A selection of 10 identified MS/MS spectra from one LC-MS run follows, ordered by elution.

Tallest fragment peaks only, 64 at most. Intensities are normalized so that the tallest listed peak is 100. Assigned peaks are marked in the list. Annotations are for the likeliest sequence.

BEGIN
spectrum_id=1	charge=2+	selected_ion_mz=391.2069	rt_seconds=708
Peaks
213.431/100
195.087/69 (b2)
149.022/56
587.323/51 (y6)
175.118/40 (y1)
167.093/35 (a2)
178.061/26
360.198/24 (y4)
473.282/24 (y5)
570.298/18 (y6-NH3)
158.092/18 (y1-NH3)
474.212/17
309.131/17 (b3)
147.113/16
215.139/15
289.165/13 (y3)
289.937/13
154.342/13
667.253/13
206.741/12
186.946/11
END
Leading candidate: GHNLAGGR
Probability: 0.99
Intensity explained: 51%
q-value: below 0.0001

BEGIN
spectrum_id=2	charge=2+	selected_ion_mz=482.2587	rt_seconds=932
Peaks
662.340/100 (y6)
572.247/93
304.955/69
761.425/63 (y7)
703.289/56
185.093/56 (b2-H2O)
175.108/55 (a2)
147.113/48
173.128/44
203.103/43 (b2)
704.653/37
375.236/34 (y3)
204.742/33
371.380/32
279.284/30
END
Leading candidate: TTVTADTVR
Probability: 0.90
Intensity explained: 44%
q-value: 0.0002

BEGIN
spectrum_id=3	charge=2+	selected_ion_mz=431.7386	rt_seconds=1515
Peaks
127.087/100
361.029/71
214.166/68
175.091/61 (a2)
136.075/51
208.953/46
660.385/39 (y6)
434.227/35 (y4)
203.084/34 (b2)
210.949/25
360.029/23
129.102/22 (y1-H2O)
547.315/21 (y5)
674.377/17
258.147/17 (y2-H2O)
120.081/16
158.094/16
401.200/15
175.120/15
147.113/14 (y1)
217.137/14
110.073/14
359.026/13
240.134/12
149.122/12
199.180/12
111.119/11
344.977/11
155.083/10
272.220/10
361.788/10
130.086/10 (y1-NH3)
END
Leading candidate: AMLLSAEK
Probability: 0.99
Intensity explained: 30%
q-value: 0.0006

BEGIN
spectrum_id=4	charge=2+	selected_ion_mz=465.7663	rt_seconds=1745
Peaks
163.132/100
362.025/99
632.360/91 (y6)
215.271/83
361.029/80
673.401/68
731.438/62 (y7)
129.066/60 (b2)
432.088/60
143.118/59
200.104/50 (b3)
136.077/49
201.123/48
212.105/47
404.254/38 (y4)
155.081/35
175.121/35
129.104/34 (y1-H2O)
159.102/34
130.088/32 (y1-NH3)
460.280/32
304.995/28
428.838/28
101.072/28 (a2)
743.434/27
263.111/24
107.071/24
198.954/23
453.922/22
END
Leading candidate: AGAVDLSGIK
Probability: 0.90
Intensity explained: 28%
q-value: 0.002

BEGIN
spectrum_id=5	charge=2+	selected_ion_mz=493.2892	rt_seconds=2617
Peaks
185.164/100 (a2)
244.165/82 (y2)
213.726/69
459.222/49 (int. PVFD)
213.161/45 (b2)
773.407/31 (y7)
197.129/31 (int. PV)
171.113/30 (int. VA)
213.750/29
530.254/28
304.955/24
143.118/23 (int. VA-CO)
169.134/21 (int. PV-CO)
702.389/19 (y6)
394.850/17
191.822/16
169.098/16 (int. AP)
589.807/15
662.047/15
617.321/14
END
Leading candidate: LVAPVFDPK
Probability: 0.90
Intensity explained: 66%
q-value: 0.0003

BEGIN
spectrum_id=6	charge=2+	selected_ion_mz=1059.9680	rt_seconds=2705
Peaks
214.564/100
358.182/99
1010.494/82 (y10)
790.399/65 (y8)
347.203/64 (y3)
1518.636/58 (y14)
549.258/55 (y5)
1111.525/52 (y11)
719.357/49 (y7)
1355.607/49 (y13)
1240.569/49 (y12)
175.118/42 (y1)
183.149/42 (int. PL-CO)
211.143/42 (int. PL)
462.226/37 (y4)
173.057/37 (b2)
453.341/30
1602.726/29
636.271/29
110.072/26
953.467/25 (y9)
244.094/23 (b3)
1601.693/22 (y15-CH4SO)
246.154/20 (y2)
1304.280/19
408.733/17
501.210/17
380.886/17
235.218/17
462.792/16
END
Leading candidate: DGAPLM[+15.9949]YDETGYAGLSDTAR
Probability: 0.99
Intensity explained: 66%
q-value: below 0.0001

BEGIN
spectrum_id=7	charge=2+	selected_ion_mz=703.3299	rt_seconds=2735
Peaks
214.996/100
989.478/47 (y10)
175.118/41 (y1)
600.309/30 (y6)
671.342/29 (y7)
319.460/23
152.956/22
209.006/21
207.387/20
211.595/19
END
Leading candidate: GDMINGFAPDAAAR
Probability: 0.90
Intensity explained: 42%
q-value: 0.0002

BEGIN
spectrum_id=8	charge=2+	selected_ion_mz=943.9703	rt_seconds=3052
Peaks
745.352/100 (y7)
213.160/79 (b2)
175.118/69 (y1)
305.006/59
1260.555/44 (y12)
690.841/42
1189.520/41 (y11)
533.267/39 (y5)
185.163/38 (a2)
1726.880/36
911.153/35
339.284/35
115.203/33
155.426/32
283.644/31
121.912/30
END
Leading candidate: LVVSDLADSELPDGSVDR
Probability: 0.90
Intensity explained: 55%
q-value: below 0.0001

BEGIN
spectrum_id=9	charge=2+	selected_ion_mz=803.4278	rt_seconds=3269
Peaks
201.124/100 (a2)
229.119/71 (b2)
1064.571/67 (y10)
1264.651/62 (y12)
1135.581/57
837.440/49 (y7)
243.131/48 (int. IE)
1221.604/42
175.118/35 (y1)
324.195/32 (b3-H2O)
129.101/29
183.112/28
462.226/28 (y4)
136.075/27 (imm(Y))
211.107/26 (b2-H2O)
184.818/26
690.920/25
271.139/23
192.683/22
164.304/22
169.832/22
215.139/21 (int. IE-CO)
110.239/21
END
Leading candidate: EVIEAGGLYVLGTER
Probability: 0.90
Intensity explained: 64%
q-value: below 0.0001

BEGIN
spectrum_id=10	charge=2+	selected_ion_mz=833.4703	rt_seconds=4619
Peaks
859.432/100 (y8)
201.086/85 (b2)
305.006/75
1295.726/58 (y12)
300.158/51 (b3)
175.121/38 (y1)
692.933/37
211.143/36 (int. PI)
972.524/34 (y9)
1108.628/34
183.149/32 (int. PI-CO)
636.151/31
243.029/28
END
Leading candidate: AEVAPILLGAIADAWR
Probability: 0.90
Intensity explained: 68%
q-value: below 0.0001

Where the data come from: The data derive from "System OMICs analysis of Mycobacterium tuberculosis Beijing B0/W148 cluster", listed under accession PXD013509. Sample source (organism): Mycobacterium tuberculosis. Cells grown statically in Middlebrook 7H9 with OADC, bead-beating lysis, SDS/DTT, 1D SDS-PAGE, in-gel trypsin digestion (fractionated or total load), C18 cleanup; nano-LC C18 with Q Exactive HF, data-dependent top-25 HCD. Sample conditions: material: cells; medium: Middlebrook 7H9 with OADC; extract: whole-cell lysate, in-gel trypsin digest. Protein cleavage by trypsin.